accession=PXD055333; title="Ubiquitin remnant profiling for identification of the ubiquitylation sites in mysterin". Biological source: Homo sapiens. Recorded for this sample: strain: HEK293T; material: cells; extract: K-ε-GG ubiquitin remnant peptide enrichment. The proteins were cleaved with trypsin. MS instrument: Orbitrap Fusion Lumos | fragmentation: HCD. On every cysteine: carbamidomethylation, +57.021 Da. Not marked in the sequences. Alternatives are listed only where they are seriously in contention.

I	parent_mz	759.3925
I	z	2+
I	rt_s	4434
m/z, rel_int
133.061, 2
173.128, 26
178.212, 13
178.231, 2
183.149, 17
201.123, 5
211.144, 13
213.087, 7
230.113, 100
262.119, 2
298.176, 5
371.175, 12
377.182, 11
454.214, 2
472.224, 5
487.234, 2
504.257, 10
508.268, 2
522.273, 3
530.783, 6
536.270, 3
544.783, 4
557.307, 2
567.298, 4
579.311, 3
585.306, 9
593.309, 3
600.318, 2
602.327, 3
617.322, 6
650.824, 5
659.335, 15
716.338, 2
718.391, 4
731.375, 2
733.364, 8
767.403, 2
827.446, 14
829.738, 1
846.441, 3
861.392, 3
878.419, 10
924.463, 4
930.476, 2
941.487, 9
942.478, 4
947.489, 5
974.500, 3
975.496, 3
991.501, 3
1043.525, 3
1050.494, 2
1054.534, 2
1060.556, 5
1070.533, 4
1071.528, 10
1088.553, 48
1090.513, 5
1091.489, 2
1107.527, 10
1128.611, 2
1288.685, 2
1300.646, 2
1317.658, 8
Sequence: SIPICTLK[+114.0429]NFPN 99%
Elemental formula: C67H108N18O20S
Precursor error: -0.2 ppm
Protein match: Ubiquitin-like modifier-activating enzyme 1 (UBA1, P22314)
Protein's organism: Homo sapiens
Precursor neutral mass: 1516.770 Da
Cleavage: one end was not made by the enzyme
Identified fragments: 133.061: y1, 230.113: y2, 377.182: y3, 733.364: y5, 846.441: y6, 947.489: y7, 1107.527: y8, 1317.658: y10, 659.335: y10^2+, 201.123: b2, 298.176: b3, 213.087: y2-17, 716.338: y5-17, 930.476: y7-17, 1300.646: y10-17, 650.824: y10-17^2+, 173.128: a2, 183.149: int. IP-28, 211.144: int. IP, 262.119: int. NF, 371.175: int. PIC, 472.224: int. PICT, 504.257: int. K[+114.0429]NF, 585.306: int. PICTL, 827.446: int. PICTLK[+114.0429]